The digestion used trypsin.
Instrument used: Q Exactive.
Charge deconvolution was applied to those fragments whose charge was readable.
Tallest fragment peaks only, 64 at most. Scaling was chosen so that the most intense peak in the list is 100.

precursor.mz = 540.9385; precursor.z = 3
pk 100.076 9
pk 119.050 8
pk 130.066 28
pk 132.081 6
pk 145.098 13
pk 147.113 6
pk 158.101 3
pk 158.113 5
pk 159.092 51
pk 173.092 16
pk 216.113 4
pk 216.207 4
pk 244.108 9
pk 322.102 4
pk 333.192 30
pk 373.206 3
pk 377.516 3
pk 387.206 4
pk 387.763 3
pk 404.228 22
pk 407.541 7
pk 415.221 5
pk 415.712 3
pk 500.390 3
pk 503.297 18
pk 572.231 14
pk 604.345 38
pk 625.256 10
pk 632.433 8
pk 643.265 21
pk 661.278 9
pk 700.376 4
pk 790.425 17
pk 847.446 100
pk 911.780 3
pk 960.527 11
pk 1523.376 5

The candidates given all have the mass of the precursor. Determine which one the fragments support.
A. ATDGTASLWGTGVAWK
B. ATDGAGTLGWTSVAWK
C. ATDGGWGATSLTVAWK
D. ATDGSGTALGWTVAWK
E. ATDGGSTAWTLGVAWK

D, sequence ATDGSGTALGWTVAWK. In terms of matched b and y ions, the counts are 5 for A, 5 for B, 6 for C, 10 for D and 7 for E.

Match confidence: 99%
Fragment annotation:
145.098 → a2
147.113 → y1
159.092 → imm(W)
173.092 → b2
216.113 → int GW-CO
244.108 → int GW
333.192 → y2
387.206 → y3-NH3
404.228 → y3
415.221 → y7-H2O++
415.712 → y7-NH3++
503.297 → y4
572.231 → b7-H2O
604.345 → y5
643.265 → b8-H2O
661.278 → b8
790.425 → y6
847.446 → y7
960.527 → y8